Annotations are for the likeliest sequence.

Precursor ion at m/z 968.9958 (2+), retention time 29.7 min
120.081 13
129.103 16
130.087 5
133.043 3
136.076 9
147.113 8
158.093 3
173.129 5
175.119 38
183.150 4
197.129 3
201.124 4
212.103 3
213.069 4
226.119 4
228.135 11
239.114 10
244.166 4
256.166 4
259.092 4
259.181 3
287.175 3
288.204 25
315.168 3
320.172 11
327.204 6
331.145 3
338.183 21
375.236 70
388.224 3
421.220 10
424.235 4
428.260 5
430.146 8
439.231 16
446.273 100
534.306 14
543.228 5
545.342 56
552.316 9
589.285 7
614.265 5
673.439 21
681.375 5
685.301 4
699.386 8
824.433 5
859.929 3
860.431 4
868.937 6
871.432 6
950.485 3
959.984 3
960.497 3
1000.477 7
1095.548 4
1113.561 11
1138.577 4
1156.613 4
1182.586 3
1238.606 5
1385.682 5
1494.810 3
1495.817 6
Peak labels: immonium F (120.081), y(1)-NH3 (158.093), a(2) (173.129), y(1) (175.119), b(2) (201.124), int HT (239.114), y(2) (288.204), b(3)-H2O (320.172), b(3) (338.183), y(3) (375.236), b(4)-H2O (421.220), y(4)-H2O (428.260), b(4) (439.231), y(4) (446.273), b(5)-H2O (534.306), y(5) (545.342), b(5) (552.316), y(6) (673.439), b(6)-H2O (681.375), b(6) (699.386), y(7) (824.433), y(15)-H2O^2 (859.929), y(15)-NH3^2 (860.431), y(15)^2 (868.937), b(8) (871.432), precursor-H2O^2 (959.984), b(9) (1000.477), b(10)-H2O (1095.548), b(10) (1113.561), y(11) (1238.606), y(12) (1385.682)
Call: SLHTLFGDELC(triox)KVASLR (0.90)
Modified residues: trioxidation on C11
Formula: C83H137N23O28S
Explained intensity: 75%
Bond coverage: 14 of 16
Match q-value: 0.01
Species: Bos taurus
Observed mass: 1935.977 Da
Order not fixed by the main ion series: S1-L2, G7-D8

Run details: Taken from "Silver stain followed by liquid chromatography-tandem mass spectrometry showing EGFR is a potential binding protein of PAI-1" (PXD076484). This one is from Homo sapiens. Conditions of this sample: strain: Panc-1; material: pancreatic ductal adenocarcinoma cells; treatment: pull-down with bait Flag-PAI-1; extract: anti-Flag immunoprecipitate. Proteins were subjected to digestion with trypsin. Fragmentation by HCD; spectra measured on Q Exactive Plus.